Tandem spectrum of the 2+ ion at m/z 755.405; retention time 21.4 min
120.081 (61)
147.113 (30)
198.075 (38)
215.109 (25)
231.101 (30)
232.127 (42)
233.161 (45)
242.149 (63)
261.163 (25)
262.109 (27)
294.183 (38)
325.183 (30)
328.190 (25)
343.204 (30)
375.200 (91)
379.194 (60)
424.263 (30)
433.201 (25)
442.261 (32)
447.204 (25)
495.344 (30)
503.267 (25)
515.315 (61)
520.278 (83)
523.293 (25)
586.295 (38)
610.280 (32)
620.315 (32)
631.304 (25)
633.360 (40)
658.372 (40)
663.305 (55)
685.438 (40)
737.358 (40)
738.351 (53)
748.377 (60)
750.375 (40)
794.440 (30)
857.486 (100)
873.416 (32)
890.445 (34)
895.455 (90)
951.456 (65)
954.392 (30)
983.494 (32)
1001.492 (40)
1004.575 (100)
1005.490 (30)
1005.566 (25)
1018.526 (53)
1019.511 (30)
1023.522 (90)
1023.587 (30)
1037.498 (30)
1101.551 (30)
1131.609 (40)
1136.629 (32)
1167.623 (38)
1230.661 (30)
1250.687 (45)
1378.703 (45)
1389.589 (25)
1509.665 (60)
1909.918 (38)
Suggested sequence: LQTVVDSFQIFNV
ID confidence: 0.99
Mods: none; Formula: C70H108N16O21; Calculated monoisotopic mass: 1508.7875 Da; Explained intensity: 29%; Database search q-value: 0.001; Measured neutral mass: 1508.795 Da
Marked peaks: imm. F at 120.08; y2 at 232.13; b2 at 242.15; b3-H2O at 325.18; b3 at 343.20; int IFN at 375.20; y3 at 379.19; b4-H2O at 424.26; b4 at 442.26; y6-NH3 at 750.38; b8 at 890.45; y8-H2O at 951.46; b9-NH3 at 1001.49; b9 at 1018.53; b10 at 1131.61; y10 at 1167.62; y12-H2O at 1378.70

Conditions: Digestion: trypsin. The measurements were made on TripleTOF 5600.